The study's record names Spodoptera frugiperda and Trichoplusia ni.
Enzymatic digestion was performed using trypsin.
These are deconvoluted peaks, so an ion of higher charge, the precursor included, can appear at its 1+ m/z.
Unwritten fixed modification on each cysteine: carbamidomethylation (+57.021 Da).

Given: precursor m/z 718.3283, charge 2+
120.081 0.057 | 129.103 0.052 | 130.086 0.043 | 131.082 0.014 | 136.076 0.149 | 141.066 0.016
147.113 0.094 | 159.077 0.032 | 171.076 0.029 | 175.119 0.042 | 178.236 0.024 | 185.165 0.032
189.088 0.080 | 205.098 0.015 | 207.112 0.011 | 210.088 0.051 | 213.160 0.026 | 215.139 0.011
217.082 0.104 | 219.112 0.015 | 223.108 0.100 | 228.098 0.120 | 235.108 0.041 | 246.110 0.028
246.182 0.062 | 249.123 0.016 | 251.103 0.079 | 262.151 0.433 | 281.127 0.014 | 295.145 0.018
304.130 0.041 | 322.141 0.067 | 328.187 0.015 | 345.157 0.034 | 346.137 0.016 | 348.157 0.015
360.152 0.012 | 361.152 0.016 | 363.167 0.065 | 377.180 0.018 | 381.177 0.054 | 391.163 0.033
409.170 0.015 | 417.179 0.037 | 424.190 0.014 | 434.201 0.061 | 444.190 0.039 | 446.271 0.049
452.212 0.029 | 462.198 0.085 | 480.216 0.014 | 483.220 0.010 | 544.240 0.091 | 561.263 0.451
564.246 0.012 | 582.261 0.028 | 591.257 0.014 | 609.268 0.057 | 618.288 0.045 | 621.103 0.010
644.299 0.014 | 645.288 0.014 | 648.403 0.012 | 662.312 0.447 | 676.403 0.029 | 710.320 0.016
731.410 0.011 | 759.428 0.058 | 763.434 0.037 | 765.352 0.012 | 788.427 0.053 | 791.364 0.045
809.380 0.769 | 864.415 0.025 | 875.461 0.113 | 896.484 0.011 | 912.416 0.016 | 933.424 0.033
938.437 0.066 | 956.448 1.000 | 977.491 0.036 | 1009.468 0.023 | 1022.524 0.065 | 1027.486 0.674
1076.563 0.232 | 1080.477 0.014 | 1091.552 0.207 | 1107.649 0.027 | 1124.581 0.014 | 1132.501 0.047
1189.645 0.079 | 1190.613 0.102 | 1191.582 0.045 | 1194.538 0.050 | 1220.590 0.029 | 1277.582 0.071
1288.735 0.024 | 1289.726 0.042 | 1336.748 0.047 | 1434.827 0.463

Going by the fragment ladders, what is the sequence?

Taking the precursor at m/z 718.3283 with its charge of 2+, we get a neutral mass of 1434.642 Da.

y ions read from the C-terminal end; the starting point is water plus a proton (19.018):
y1 175.119: +156.101 = R
y2 262.151: +87.032 = S
y3 377.180: +115.029 = a gap consistent with D
y5 561.263: +184.083 = a gap that may be P + S (this step gives no order)
y6 662.312: +101.049 = T
y7 809.380: +147.068 = F
y8 956.448: +147.068 = F
y9 1027.486: +71.038 = A
y11 1277.582: +250.096 = a gap that may be S + Y (this step gives no order)
Final y -> MH+: 158.07 = a gap that may be A + S, or G + T (this step gives no order)

The b series is read from the N-terminus and starts from a proton (1.007):
b2 159.077: +158.070 = a gap that may be A + S, or G + T (this step gives no order)
b3 246.110: +87.033 = S
b4 409.170: +163.060 = Y

The steps fix {158.070}SYAFFT{184.083}{115.029}SR, where a mass stands for residues that they leave open.

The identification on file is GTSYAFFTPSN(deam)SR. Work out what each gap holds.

158.070 = GT (calculated 158.069)
184.083 = PS (calculated 184.085)
115.029 = N(deam) (calculated 115.027)
Total: 1434.642 Da calculated, 1434.642 Da from the precursor.

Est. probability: 0.99
What each peak is:
120.081  immonium F
131.082  a2
136.076  immonium Y
141.066  b2-18
159.077  b2
171.076  internal TS-18
175.119  y1
189.088  internal TS
207.112  internal YA-28
219.112  internal AF
223.108  internal SY-28
228.098  b3-18
235.108  internal YA
246.110  b3
249.123  internal FT
251.103  internal SY
262.151  y2
295.145  internal FF
304.130  internal SYA-18
322.141  internal SYA
360.152  y3-17
377.180  y3
381.177  a4
391.163  b4-18
409.170  b4
462.198  b5-18
544.240  y5-17
561.263  y5
609.268  b6-18
644.299  y6-18
645.288  y6-17
662.312  y6
791.364  y7-18
809.380  y7
938.437  y8-18
956.448  y8
1009.468  y9-18
1027.486  y9
1277.582  y11